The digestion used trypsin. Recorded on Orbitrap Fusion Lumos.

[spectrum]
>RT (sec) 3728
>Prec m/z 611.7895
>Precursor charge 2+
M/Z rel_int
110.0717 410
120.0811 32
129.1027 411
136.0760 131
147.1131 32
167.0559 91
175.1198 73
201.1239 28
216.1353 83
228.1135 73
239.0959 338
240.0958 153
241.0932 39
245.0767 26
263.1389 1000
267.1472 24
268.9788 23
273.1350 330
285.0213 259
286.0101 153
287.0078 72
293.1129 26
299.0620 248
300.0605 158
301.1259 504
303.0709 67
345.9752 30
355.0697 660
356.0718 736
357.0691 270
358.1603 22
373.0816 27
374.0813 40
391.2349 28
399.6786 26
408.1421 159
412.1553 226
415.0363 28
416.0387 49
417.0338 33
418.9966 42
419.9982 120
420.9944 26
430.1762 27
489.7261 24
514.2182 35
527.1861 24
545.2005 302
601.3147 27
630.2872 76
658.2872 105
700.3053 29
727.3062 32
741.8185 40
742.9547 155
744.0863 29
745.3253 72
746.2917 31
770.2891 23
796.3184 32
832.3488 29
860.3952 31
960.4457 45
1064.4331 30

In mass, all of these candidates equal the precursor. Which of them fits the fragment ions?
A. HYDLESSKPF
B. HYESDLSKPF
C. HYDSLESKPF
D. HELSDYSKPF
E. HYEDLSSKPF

Pick E, HYEDLSSKPF. Number of matched b and y ions: 7 for A, 7 for B, 6 for C, 5 for D and 9 for E.

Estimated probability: 99%
Assignments:
263.1389  y2+
301.1259  b2+
110.0717  imm H
273.1350  a2+
545.2005  b4+
412.1553  b3-H2O+
408.1421  int(YED)
136.0760  imm Y
658.2872  b5+
630.2872  a5+
745.3253  b6+
960.4457  b8+
727.3062  b6-H2O+
120.0811  imm F
832.3488  b7+
391.2349  y3+
430.1762  b3+
527.1861  b4-H2O+
358.1603  int(EDL)